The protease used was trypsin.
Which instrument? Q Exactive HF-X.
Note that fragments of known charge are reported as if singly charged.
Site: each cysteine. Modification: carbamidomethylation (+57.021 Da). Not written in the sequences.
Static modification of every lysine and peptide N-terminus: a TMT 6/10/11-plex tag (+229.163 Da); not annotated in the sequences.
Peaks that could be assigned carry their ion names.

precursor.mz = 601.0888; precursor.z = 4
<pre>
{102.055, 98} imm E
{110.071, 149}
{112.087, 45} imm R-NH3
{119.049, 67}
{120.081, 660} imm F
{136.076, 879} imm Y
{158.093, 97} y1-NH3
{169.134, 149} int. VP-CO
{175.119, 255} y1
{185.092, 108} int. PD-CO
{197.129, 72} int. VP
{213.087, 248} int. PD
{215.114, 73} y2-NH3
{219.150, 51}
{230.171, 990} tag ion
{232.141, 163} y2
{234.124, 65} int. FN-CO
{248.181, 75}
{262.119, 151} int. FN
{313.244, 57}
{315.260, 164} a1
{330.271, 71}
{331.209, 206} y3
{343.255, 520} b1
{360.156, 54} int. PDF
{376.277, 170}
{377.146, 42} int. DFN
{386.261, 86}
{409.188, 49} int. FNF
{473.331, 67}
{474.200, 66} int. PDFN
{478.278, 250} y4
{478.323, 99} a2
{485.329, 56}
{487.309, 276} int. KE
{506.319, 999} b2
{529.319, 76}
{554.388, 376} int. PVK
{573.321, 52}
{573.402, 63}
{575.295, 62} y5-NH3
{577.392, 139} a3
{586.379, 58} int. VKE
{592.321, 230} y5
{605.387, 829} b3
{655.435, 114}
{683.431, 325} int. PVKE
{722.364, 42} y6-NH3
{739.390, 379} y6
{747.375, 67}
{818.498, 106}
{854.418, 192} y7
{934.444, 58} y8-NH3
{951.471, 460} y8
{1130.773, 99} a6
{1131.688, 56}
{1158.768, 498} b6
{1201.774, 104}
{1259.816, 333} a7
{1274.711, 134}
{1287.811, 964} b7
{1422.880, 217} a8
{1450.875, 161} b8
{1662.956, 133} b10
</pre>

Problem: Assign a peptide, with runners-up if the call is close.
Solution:
- LYVPVKEYPDFNFVGR (firm)

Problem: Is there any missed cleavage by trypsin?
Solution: Missed cleavage count: 1; located after K6.

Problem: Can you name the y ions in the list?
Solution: y1, y2, y3, y4, y5, y6, y7 and y8.